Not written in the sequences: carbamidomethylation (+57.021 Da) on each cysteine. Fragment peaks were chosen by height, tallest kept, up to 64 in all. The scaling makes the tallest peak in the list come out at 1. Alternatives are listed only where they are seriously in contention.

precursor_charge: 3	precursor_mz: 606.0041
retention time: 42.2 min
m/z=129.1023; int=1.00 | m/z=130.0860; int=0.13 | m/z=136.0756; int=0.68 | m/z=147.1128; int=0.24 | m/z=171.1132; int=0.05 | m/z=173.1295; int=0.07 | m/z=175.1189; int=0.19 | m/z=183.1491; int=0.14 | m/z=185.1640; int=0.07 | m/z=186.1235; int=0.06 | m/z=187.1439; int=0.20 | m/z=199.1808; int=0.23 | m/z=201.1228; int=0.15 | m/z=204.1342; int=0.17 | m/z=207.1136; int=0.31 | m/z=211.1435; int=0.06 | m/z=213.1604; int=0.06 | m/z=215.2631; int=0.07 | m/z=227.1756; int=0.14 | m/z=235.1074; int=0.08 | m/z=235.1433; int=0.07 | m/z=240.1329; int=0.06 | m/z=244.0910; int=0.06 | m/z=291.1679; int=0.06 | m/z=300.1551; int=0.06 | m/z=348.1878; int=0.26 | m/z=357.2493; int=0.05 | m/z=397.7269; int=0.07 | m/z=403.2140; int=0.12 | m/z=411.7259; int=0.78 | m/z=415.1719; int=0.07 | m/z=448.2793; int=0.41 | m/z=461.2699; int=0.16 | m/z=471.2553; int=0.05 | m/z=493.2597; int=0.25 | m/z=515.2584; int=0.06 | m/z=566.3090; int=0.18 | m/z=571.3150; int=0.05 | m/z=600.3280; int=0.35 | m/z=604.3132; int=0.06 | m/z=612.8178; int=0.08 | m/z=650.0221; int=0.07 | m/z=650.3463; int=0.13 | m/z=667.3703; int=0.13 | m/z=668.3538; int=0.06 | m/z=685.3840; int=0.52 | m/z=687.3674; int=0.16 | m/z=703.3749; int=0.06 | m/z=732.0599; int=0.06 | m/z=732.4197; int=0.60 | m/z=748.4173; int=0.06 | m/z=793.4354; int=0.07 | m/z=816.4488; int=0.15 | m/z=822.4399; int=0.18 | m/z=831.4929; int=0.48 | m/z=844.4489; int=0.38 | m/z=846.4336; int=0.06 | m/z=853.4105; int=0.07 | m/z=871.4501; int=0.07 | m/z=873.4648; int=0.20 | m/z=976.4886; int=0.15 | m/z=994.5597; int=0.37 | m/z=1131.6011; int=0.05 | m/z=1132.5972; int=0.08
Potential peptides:
1) KGDAVTIHYVGTLLGSGK, probability 0.99
PTMs: none | Formula: C81H134N22O25 | Precursor error: +0.8 ppm | Intensity explained: 71% | Bonds covered: 13 of 17 | Protein: Peptidyl-prolyl cis-trans isomerase (fklB, Q0RKE4) | Residues: 19-36 | Protein's organism: Frankia alni | Neutral mass: 1814.990 Da
Labelled peaks: y1-H2O at 129.1023 | b8^2 at 411.7259 | Y immonium at 136.0756 | y8 at 732.4197 | b7 at 685.3840 | y9 at 831.4929 | y17^2 at 844.4489 | y10 at 994.5597 | parent-NH3^3 at 600.3280 | y4 at 348.1878 | b9^2 at 493.2597 | y1 at 147.1128 | internal LL-CO at 199.1808 | b8 at 822.4399 | y11^2 at 566.3090 | y2 at 204.1342 | y5 at 461.2699 | internal VT at 201.1228 | internal LL at 227.1756 | y1-NH3 at 130.0860 | b7-H2O at 667.3703 | b8-NH3^2 at 403.2140 | b12-H2O^2 at 612.8178 | internal VT-CO at 173.1295 | b2 at 186.1235 | y3 at 291.1679 | internal GDA at 244.0910 | internal TIHY at 515.2584 | b7-NH3 at 668.3538 | b11^2 at 571.3150 | internal AV at 171.1132 | y11 at 1131.6011 | b5 at 471.2553

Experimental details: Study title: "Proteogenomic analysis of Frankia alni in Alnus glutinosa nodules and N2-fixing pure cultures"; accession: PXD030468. The analysed material came from Frankia alni. Pellets lysed in LDS buffer with bead-beating, short SDS-PAGE, single-band in-gel reduction, iodoacetamide alkylation and trypsin digestion. NanoLC C18 60 min gradient on a Q Exactive HF, Top20 data-dependent acquisition, spectral counting. Recorded for this sample: strain: ACN14a. Cleaved with trypsin. Instrument used: Q Exactive HF.